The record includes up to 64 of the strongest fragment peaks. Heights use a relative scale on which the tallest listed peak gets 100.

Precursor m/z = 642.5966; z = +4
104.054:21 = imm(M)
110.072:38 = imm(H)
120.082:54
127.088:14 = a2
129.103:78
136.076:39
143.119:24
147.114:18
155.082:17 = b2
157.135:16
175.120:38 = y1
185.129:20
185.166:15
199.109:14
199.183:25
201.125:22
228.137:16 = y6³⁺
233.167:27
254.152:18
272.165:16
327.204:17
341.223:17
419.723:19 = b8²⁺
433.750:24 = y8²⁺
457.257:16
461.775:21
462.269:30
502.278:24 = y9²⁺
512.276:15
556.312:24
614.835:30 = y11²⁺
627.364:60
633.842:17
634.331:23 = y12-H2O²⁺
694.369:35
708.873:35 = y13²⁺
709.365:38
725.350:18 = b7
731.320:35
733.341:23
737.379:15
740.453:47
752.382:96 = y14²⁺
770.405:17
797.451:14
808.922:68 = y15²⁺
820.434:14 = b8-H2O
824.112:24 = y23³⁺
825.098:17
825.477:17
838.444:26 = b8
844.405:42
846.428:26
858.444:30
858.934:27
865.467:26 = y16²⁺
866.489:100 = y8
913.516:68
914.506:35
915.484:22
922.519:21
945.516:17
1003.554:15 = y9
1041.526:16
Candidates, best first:
  PGPTEDKLILSMGPQHPSTHGVLR (very high)
Modifications: none; Monoisotopic mass: 2566.3326 Da; Mass error: +9.6 ppm; Matched intensity: 37%; Backbone bonds with an ion: 12 of 23; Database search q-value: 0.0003; Protein match: NADH-quinone oxidoreductase subunit D (nuoD, A0A4P6HLG8); Precursor neutral mass: 2566.357 Da; Stretches of unproven order: P3-K7, M12-G13, P14-Q15, P17-S18, T19-L23

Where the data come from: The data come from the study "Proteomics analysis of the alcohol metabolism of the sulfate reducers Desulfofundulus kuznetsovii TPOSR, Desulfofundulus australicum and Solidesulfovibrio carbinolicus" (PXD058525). Conditions of this sample: material: cells; genotype: wild type; treatment: electron donor: methanol; dose: 20 mM; medium: sulfate basal medium with cobalt and vitamin B12; time: mid-exponential phase. The enzyme used for digestion was trypsin. The instrument was Orbitrap Exploris 480, and the fragmentation method was HCD.